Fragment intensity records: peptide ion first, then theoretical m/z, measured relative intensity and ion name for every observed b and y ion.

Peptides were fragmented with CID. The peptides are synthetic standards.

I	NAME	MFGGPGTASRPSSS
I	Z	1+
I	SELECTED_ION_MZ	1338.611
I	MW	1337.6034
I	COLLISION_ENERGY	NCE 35
(490.212 1) b5
(533.268 3) y5
(547.233 2) b6
(620.300 7) y6
(648.281 4) b7
(691.337 9) y7
(719.318 3) b8
(792.385 4) y8
(849.406 4) y9
(946.459 23) y10
(962.451 100) b10
(1003.480 26) y11
(1060.502 35) y12
(1146.536 8) b12
(1207.570 13) y13
(1233.568 57) b13

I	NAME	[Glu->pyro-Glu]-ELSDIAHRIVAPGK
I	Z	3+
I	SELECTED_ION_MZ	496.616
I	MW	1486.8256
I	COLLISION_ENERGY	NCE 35
(147.113 2) y1
(186.616 2) y4^2
(204.134 3) y2
(225.123 9) b2
(301.187 22) y3
(312.155 7) b3
(370.742 28) y7^2
(372.224 16) y4
(427.182 27) b4
(439.272 48) y8^2
(452.735 26) b8^2
(471.293 14) y5
(474.791 100) y9^2
(509.277 21) b9^2
(531.333 39) y10^2
(540.266 9) b5
(558.812 25) b10^2
(584.377 8) y6
(588.846 14) y11^2
(594.330 33) b11^2
(611.304 4) b6
(632.362 24) y12^2
(642.857 3) b12^2
(671.367 25) b13^2
(740.478 2) y7
(748.362 7) b7
(877.537 1) y8
(904.464 2) b8
(1116.616 2) b10
(1187.653 2) b11

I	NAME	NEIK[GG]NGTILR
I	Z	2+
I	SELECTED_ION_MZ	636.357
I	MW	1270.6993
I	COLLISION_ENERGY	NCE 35
(244.093 22) b2
(288.203 19) y2
(337.203 1) y6^2
(357.177 43) b3
(385.693 2) b6^2
(401.287 17) y3
(458.272 16) y7^2
(502.335 9) y4
(514.814 100) y8^2
(549.301 1) b9^2
(559.356 37) y5
(579.336 91) y9^2
(599.315 23) b4
(673.399 86) y6
(713.358 8) b5
(770.379 2) b6
(871.427 5) b7
(915.537 80) y7
(984.511 13) b8
(1028.621 26) y8
(1097.595 15) b9

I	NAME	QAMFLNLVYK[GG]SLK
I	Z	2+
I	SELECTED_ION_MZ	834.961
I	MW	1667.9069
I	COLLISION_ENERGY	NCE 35
(260.197 3) y2
(331.143 12) b3
(347.229 31) y3
(426.253 3) y6^2
(478.212 10) b4
(482.795 2) y7^2
(539.816 7) y8^2
(589.367 47) y4
(591.296 13) b5
(596.358 9) y9^2
(661.850 7) b10^2
(669.893 32) y10^2
(705.339 14) b6
(735.413 42) y11^2
(752.430 100) y5
(770.931 64) y12^2
(818.423 44) b7
(851.499 61) y6
(917.491 14) b8
(964.583 39) y7
(1078.625 81) y8
(1080.555 3) b9
(1191.710 48) y9
(1322.693 14) b10
(1338.778 23) y10
(1409.725 4) b11
(1469.818 12) y11
(1522.809 8) b12
(1540.856 6) y12